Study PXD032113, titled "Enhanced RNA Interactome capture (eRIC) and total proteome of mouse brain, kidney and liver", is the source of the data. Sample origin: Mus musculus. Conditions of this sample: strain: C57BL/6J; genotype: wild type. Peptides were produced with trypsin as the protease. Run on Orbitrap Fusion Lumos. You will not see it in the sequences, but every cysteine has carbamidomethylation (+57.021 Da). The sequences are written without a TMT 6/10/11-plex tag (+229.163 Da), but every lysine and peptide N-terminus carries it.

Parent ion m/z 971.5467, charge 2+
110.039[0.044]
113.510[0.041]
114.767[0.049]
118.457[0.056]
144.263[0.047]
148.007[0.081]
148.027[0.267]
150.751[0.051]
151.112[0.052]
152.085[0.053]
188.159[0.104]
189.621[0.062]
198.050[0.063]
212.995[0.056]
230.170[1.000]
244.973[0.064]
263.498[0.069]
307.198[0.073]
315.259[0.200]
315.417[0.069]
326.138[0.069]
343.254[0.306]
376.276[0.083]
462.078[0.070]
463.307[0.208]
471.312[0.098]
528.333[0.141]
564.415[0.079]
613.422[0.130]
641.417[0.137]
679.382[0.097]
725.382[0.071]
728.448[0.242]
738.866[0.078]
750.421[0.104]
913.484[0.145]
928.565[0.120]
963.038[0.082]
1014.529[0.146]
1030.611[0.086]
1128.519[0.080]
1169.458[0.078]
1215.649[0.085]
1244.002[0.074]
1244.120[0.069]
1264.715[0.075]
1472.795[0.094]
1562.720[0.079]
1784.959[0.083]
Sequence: LQGLSSLTYASESK (prob. 99%)
Modified residues: only the fixed ones
Elemental formula: C80[13C]8H146N18[15N]2O28
Calculated mass: 1941.0825 Da
Species: Mus musculus
Measured neutral mass: 1941.079 Da
Residues whose order the peaks leave open: S6-L7, S11-E12
Interpreted peaks: {"376.276": "y1", "463.307": "y2", "679.382": "y4", "750.421": "y5", "913.484": "y6", "1014.529": "y7", "343.254": "b1", "471.312": "b2", "528.333": "b3", "641.417": "b4", "728.448": "b5", "928.565": "b7", "315.259": "a1", "613.422": "a4", "963.038": "precursor-NH3^2", "230.170": "whole tag"}